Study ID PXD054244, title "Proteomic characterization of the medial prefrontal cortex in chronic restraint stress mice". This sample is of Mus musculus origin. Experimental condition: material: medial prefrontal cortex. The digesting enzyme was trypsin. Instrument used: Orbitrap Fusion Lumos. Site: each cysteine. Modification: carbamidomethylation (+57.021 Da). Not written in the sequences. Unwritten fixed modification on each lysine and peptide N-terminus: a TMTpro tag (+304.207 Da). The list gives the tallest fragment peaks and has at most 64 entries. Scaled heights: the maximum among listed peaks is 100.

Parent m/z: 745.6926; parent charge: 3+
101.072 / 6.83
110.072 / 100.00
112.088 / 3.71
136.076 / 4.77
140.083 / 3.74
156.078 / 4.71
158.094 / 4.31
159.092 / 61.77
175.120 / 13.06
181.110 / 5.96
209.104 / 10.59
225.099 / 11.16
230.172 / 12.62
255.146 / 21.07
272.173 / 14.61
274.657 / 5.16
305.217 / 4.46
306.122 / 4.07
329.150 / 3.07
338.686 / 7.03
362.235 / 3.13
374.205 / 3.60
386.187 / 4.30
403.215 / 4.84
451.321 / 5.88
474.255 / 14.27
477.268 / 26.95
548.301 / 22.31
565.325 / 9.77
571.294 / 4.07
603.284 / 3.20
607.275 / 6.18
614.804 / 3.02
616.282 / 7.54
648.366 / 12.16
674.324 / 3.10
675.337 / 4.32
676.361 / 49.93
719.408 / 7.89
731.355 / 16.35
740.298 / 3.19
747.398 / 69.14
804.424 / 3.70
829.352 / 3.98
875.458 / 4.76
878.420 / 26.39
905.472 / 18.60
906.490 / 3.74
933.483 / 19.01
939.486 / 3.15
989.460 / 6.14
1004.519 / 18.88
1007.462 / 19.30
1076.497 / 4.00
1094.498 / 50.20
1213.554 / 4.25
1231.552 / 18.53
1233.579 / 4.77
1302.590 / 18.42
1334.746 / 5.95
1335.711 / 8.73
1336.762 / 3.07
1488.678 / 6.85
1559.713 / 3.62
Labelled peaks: 110.072 is imm. H, 747.398 is b5, 159.092 is imm. W, 1094.498 is y10, 676.361 is b4, 477.268 is b2, 878.420 is y8, 548.301 is b3, 255.146 is y2-NH3, 1007.462 is y9, 933.483 is b6, 1004.519 is b7, 1231.552 is y11, 1302.590 is y12, 731.355 is y7, 272.173 is y2, 474.255 is y4, 175.120 is y1, 648.366 is a4, 225.099 is int HS, 209.104 is int AH, 719.408 is a5, 616.282 is y11(2+), 1488.678 is y13, 101.072 is imm. Q, 607.275 is y11-H2O(2+), 989.460 is y9-H2O, 181.110 is int AH-CO, 403.215 is y3, 305.217 is intact tag, 158.094 is y1-NH3, 386.187 is y3-NH3, 1213.554 is y11-H2O, 571.294 is b8(2+), 1076.497 is y10-H2O, 112.088 is imm. R-NH3, 1559.713 is y14, 603.284 is y5, 362.235 is b1, 674.324 is y6, 329.150 is y6-NH3(2+), 614.804 is b9(2+)
Leading candidate: GDAQAWAHSEFGAEAMPR
Match probability: 0.99
Formula: C91[13C]7H144N26[15N]2O30S; Monoisotopic mass: 2234.0499 Da; Share of listed intensity explained: 85%; Backbone bonds with an ion: 17 of 17; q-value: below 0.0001; Protein: G-protein coupled receptor-associated sorting protein 2 (Gprasp2, Q8BUY8); Residues: 121-138; Taxon: Mus musculus; Order taken from the database: none